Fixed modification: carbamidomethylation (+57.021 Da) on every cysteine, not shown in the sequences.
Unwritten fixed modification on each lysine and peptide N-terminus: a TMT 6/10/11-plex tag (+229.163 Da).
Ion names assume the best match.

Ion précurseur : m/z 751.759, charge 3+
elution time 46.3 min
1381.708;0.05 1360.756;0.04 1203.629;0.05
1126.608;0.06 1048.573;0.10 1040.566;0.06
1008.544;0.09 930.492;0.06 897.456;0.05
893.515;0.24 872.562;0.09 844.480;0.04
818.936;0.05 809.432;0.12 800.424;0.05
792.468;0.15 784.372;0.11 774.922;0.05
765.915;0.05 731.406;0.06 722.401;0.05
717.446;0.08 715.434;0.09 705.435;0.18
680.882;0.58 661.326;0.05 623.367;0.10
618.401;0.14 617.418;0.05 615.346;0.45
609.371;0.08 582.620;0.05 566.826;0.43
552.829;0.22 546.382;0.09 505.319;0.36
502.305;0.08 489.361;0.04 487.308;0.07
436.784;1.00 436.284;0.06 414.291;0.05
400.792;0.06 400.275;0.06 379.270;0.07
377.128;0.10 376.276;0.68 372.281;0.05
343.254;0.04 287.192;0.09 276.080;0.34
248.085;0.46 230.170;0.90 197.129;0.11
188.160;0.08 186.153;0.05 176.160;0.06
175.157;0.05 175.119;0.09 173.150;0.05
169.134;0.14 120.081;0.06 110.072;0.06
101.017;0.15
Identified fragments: cleaved tag at 230.170 | b1+ at 287.192 | a2+ at 372.281 | y1+ at 376.276 | b3++ at 379.270 | b2+ at 400.275 | b4++ at 436.784 | y2-H2O+ at 487.308 | b5++ at 502.305 | y2+ at 505.319 | b6++ at 566.826 | y3+ at 618.401 | b7++ at 623.367 | b8++ at 680.882 | y4+ at 705.435 | b9-H2O++ at 722.401 | b9++ at 731.406 | b10-H2O++ at 765.915 | b10++ at 774.922 | y5+ at 792.468 | b11-H2O++ at 809.432 | b4+ at 872.562 | y6+ at 893.515 | b13-H2O++ at 930.492 | y7+ at 1008.544 | b8+ at 1360.756 | y10+ at 1381.708
Putative IDs: {"GLKDMELDTSSIEK": "99%"}
Modified residues: only the fixed ones
Elemental formula: C89[13C]12H172N19[15N]3O32S
Calculated monoisotopic mass: 2252.2542 Da
Cleavages seen: 13 of 13
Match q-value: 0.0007
Protein match: Ryanodine receptor 1 (Ryr1, E9PZQ0)
Residues: 2941-2954
Taxon: Mus musculus
Order not fixed by the main ion series: none

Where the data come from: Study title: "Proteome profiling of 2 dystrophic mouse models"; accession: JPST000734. The biological source of the sample is Mus musculus. Conditions of this sample: strain: C57BL/6 background; material: tibialis anterior muscle; health: mixed: healthy and Duchenne muscular dystrophy models; multiplexed genotypes: wild type, mdx, mdx52 (3 mice each); fraction: IEF fraction 40. Enzyme: trypsin. Mass spectrometer: Q Exactive. Fragmentation method: HCD.